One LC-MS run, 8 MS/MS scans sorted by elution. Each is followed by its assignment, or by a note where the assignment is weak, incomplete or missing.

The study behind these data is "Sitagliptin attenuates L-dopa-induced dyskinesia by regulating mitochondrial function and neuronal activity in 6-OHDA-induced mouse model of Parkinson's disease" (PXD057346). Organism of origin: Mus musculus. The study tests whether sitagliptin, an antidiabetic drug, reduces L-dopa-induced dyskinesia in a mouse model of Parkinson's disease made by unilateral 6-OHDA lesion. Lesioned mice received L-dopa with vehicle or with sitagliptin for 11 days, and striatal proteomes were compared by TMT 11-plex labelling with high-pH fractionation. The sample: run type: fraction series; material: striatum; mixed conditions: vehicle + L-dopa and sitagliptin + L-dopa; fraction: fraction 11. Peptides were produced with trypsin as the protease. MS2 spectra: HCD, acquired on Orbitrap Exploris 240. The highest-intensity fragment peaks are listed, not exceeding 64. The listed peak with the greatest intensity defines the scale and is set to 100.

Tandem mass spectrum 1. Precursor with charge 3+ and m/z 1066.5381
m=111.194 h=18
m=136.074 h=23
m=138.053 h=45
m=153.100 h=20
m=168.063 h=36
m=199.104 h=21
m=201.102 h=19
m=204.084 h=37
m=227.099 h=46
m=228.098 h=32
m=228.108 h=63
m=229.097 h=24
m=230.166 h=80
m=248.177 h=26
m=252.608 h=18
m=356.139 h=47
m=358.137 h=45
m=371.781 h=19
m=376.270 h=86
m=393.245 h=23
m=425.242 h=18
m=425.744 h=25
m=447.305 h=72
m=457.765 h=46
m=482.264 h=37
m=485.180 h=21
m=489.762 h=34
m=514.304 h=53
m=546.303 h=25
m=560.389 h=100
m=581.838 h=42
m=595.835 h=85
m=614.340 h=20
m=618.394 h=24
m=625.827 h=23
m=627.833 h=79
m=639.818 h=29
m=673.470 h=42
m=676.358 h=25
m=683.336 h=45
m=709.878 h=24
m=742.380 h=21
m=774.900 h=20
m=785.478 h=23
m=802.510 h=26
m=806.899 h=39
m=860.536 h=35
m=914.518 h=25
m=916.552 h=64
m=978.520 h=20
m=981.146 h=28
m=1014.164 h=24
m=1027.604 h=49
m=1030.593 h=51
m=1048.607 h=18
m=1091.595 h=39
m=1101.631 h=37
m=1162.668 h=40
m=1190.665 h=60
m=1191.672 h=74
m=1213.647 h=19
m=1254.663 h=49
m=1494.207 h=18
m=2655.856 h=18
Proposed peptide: [TMT6plex]-K[TMT6plex]M[Oxidation]DELYPMEPEEEANGGEILAK[TMT6plex] via the M+1 peak (prob. 0.99)
Modifications: a TMT 6/10/11-plex tag on the N-terminus, a TMT 6/10/11-plex tag on K1, oxidation on M2 and a TMT 6/10/11-plex tag on K22 | Species: Mus musculus | Order taken from the database: K1-D3, M8-E13
Peak assignments:
y1: 376.270
y2: 447.305
y3: 560.389
y4: 673.470
y5: 802.510
y7: 916.552
y8: 1030.593
y9: 1101.631
b3^2+: 425.242
b4: 978.520
b4^2+: 489.762
b5: 1091.595
b5^2+: 546.303
b6: 1254.663
b6^2+: 627.833
b7^2+: 676.358
y5-NH3: 785.478
y5-NH3^2+: 393.245
y10-NH3: 1213.647
b4-CH4SO: 914.518
b5-CH4SO: 1027.604
b6-CH4SO: 1190.665
int. EPE: 356.139
int. PME: 358.137
int. EPEE: 485.180
Imm-Y: 136.074
whole tag: 230.166
b3^2+ 13C: 425.744
b6-CH4SO 13C: 1191.672

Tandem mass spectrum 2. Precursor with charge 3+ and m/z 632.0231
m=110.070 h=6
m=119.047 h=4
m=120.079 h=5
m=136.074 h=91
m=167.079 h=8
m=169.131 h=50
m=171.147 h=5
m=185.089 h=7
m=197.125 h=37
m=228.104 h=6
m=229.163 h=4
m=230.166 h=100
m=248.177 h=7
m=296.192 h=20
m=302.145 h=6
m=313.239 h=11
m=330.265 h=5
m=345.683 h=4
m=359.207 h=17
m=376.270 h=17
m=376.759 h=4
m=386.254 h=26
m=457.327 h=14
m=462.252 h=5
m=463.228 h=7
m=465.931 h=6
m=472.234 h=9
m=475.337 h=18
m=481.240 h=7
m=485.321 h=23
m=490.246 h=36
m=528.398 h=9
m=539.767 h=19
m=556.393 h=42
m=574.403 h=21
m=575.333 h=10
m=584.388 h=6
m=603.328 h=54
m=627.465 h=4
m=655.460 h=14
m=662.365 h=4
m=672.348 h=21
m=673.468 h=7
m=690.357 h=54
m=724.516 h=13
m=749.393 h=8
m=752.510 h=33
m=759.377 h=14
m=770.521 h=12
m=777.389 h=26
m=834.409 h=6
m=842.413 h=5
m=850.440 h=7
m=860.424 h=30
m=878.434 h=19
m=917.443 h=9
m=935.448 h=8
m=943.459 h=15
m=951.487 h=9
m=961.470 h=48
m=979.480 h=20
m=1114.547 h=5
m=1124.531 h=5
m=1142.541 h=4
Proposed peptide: none found

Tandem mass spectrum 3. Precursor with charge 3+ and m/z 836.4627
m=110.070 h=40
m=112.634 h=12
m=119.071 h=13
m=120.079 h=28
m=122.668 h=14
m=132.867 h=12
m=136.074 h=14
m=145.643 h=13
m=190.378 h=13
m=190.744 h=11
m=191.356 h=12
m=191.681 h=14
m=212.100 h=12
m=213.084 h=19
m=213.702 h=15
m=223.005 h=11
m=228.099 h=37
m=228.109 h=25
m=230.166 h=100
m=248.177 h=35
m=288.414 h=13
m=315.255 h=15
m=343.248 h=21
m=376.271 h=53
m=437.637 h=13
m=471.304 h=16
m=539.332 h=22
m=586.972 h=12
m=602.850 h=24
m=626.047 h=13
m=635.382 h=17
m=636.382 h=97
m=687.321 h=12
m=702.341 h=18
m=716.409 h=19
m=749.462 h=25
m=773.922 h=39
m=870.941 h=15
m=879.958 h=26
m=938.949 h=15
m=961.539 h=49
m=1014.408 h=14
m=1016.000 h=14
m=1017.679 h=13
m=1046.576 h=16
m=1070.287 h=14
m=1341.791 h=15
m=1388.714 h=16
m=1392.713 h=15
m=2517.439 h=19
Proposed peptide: [TMT6plex]-IQNFK[TMT6plex]N[Deamidated]NLDPDLPYK[TMT6plex] (prob. 0.60); or [TMT6plex]-IQN[Deamidated]FK[TMT6plex]NNLDPDLPYK[TMT6plex] (prob. 0.35)
Species: Mus musculus
Peak assignments (top candidate):
y1: 376.271
y2: 539.332
y3: 636.382
y4: 749.462
y6: 961.539
b1: 343.248
b2: 471.304
b6^2+: 602.850
b8^2+: 716.409
b9^2+: 773.922
b11^2+: 879.958
a1: 315.255
Imm-F: 120.079
Imm-Y: 136.074
whole tag: 230.166

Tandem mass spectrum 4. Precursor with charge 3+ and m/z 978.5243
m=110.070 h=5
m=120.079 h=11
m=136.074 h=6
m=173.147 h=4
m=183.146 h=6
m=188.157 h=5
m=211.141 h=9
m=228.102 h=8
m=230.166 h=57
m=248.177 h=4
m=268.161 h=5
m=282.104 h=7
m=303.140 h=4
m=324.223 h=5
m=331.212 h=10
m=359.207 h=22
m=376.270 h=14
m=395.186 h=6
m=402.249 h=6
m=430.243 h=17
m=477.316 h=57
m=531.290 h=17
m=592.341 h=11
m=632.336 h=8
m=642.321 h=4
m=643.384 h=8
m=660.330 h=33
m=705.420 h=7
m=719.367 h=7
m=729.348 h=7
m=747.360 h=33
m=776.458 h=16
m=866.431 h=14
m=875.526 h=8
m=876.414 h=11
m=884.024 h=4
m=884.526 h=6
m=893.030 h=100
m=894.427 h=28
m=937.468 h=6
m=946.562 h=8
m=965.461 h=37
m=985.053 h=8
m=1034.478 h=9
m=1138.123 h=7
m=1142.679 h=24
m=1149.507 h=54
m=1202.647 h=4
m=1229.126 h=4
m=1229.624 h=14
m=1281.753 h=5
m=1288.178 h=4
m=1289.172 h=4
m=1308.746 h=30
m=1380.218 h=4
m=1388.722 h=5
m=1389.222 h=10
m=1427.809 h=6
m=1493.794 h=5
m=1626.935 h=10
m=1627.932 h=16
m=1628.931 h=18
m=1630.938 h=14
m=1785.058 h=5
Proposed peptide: [TMT6plex]-EATESFAS[Dehydrated]DPILYRPVAVALDTK[TMT6plex] (prob. 0.65); or [TMT6plex]-EATESFASD[Dehydrated]PILYRPVAVALDTK[TMT6plex] (prob. 0.25)
Species: Mus musculus
Peak assignments (top candidate):
y1: 376.270
y2: 477.316
y3: 592.341
y4: 705.420
y5: 776.458
y6: 875.526
y7: 946.562
y9: 1142.679
y14: 1785.058
y14^2+: 893.030
y16^2+: 985.053
y22^2+: 1288.178
b1: 359.207
b2: 430.243
b3: 531.290
b4: 660.330
b5: 747.360
b6: 894.427
b7: 965.461
b8: 1034.478
b9: 1149.507
b21^2+: 1229.126
y10-NH3: 1281.753
y14-H2O^2+: 884.024
y14-NH3^2+: 884.526
b4-H2O: 642.321
b5-H2O: 729.348
b6-H2O: 876.414
a1: 331.212
a2: 402.249
a4: 632.336
a5: 719.367
a6: 866.431
a7: 937.468
int. PI-CO: 183.146
int. PI: 211.141
int. PVA: 268.161
int. S[Dehydrated]DP: 282.104
int. PIL: 324.223
int. S[Dehydrated]DPI: 395.186
int. PILYR: 643.384
Imm-F: 120.079
Imm-Y: 136.074
whole tag: 230.166

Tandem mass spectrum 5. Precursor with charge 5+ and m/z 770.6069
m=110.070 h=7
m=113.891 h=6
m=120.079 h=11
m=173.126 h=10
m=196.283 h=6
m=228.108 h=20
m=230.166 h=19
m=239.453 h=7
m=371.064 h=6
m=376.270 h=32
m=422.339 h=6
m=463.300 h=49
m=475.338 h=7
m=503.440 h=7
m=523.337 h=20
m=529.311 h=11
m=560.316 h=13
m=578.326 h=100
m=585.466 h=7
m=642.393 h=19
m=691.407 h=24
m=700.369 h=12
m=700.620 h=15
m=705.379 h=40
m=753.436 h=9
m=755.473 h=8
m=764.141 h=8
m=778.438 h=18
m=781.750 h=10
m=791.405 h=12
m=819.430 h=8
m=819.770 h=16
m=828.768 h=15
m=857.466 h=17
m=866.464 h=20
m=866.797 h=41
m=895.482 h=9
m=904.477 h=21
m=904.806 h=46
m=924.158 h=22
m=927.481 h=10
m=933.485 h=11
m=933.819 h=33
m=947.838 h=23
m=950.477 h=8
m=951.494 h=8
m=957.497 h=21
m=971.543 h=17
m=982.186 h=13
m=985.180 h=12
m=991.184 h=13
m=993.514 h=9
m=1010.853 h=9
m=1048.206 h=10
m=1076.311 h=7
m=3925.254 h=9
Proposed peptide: [TMT6plex]-GLEILTDMSRPVQLSDRETLLNSATTSLN[Deamidated]SK[TMT6plex] (prob. 0.90)
Modifications: a TMT 6/10/11-plex tag on the N-terminus, deamidation on N29 and a TMT 6/10/11-plex tag on K31 | Species: Mus musculus | Order taken from the database: G1-E3, T6-D7, M8-L20, A24-T26
Peak assignments:
y1: 376.270
y2: 463.300
y3: 578.326
y4: 691.407
y5: 778.438
b3: 529.311
b4: 642.393
b5: 755.473
b7: 971.543
b20^3+: 828.768
b21^3+: 866.464
b22^3+: 904.477
b23^3+: 933.485
y3-H2O: 560.316
whole tag: 230.166
b21^3+ 13C: 866.797
b22^3+ 13C: 904.806
b23^3+ 13C: 933.819

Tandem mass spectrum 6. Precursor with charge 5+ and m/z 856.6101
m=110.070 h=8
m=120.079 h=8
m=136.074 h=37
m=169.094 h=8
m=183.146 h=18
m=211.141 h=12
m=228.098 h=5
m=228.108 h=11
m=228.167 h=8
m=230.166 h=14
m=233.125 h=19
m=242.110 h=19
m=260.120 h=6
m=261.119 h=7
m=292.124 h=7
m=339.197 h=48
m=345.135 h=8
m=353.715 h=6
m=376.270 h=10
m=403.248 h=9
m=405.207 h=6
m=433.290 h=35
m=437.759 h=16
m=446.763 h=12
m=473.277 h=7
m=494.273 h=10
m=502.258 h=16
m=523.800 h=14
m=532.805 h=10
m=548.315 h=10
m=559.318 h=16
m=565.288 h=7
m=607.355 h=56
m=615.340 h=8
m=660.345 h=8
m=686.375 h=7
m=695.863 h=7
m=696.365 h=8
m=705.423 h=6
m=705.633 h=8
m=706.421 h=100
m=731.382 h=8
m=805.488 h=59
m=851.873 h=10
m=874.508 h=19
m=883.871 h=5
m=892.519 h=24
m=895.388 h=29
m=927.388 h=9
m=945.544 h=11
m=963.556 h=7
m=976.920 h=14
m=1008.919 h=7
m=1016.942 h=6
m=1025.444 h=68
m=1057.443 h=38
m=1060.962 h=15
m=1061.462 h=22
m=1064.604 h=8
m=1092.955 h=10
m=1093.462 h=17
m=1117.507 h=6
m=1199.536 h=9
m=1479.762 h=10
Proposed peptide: [TMT6plex]-YTIVVSATASDAAPLQYLAPYSGC[Carbamidomethyl]SM[Oxidation]GEYFRDN[Deamidated]GK[TMT6plex] via the M+1 peak (prob. 0.90)
Modifications: a TMT 6/10/11-plex tag on the N-terminus, carbamidomethylation on C24, oxidation on M26, deamidation on N33 and a TMT 6/10/11-plex tag on K35 | Species: Mus musculus | Order taken from the database: Y1-T2, A9-A13, P14-L18, G23-E28, Y29-D32
Peak assignments:
y1: 376.270
y2: 433.290
y3: 548.315
y7^2+: 565.288
y13^2+: 883.871
y14^2+: 927.388
y15^2+: 1008.919
y16^2+: 1057.443
y17^2+: 1092.955
b2: 494.273
b3: 607.355
b4: 706.421
b5: 805.488
b6: 892.519
b7: 963.556
b8: 1064.604
b13: 1479.762
y13-CH4SO^2+: 851.873
y14-CH4SO^2+: 895.388
y15-CH4SO^2+: 976.920
y16-CH4SO^2+: 1025.444
y17-CH4SO^2+: 1060.962
b6-H2O: 874.508
b7-H2O: 945.544
int. AP: 169.094
int. PL-CO: 183.146
int. PL: 211.141
int. PY-CO: 233.125
int. SAT-H2O: 242.110
int. SAT: 260.120
int. PY: 261.119
int. QY: 292.124
int. PLQ: 339.197
int. ASDA: 345.135
int. LQY: 405.207
int. PLQY: 502.258
int. PLQYL: 615.340
int. PLQYLA: 686.375
Imm-F: 120.079
Imm-Y: 136.074
whole tag: 230.166
y17-CH4SO^2+ 13C: 1061.462
y17^2+ 13C: 1093.462

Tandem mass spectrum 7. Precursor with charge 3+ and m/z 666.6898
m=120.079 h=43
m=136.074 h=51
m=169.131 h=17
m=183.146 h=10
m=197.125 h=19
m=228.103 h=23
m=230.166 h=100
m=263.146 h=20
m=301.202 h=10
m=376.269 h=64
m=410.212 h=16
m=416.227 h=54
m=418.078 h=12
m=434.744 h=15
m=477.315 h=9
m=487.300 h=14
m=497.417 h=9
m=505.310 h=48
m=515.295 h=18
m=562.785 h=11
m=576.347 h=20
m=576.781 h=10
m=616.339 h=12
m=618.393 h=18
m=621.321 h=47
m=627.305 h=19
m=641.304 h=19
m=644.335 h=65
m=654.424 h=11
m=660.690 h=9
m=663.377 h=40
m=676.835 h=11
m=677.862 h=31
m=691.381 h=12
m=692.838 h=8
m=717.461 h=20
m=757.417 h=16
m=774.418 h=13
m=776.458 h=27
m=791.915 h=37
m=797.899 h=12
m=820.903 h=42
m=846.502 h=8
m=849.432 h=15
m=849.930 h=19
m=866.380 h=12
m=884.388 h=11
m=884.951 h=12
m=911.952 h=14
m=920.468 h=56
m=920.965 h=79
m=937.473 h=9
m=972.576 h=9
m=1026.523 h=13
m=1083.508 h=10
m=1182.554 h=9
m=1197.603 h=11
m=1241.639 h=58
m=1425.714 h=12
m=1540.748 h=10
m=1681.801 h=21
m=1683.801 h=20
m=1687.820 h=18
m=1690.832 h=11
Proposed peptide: [TMT6plex]-ADVEIPFEEVLEK[TMT6plex] plus a sodium ion in place of a proton (+21.982 Da), site not determined (prob. 0.90)
Species: Mus musculus
Peak assignments:
y1: 376.269
y2: 505.310
y3: 618.393
y4: 717.461
y5: 846.502
y8: 1241.639
y8^2+: 621.321
y9^2+: 677.862
y11^2+: 791.915
y12^2+: 849.432
b1: 301.202
b2: 416.227
b3: 515.295
b4: 644.335
b5: 757.417
a3: 487.300
a4: 616.339
precursor-H2O^3+: 660.690
Imm-F: 120.079
whole tag: 230.166
y12^2+ 13C: 849.930

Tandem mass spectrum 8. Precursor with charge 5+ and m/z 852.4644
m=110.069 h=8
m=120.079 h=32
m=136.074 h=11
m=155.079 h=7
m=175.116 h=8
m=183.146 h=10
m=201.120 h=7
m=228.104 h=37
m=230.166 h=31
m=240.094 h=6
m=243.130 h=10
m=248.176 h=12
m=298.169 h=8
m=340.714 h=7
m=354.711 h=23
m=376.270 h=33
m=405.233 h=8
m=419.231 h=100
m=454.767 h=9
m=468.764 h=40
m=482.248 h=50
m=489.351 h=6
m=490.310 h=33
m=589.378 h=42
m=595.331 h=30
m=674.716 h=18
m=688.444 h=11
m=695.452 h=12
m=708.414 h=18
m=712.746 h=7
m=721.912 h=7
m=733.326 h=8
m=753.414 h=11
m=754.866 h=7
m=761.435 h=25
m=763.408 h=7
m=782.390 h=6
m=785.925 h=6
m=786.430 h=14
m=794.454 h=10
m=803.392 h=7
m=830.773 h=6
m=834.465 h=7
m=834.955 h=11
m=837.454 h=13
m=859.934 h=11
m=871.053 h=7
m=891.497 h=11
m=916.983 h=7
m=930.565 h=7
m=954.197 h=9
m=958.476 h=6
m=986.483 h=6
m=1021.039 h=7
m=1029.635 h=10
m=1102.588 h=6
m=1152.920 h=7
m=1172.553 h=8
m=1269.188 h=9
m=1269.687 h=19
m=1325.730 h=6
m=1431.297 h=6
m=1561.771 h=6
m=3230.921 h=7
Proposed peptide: [TMT6plex]-DHIIEVVGSSMPLIGDHQDEDK[TMT6plex]QLIVELVVNK[TMT6plex] via the M+1 peak (prob. 0.90)
Modifications: a TMT 6/10/11-plex tag on the N-terminus, a TMT 6/10/11-plex tag on K22 and a TMT 6/10/11-plex tag on K32 | Species: Mus musculus | Order taken from the database: D1-H2, V7-M11, P12-L13, G15-D21, K22-I25
Peak assignments:
y1: 376.270
y2: 490.310
y3: 589.378
y4: 688.444
y6: 930.565
y7: 1029.635
y11^2+: 871.053
y18^2+: 1269.188
y19^2+: 1325.730
y21^3+: 954.197
b2: 482.248
b3: 595.331
b3^2+: 298.169
b4: 708.414
b4^2+: 354.711
b5: 837.454
b5^2+: 419.231
b6^2+: 468.764
b27^3+: 1152.920
int. IE: 243.130
Imm-H: 110.069
whole tag: 230.166
y18^2+ 13C: 1269.687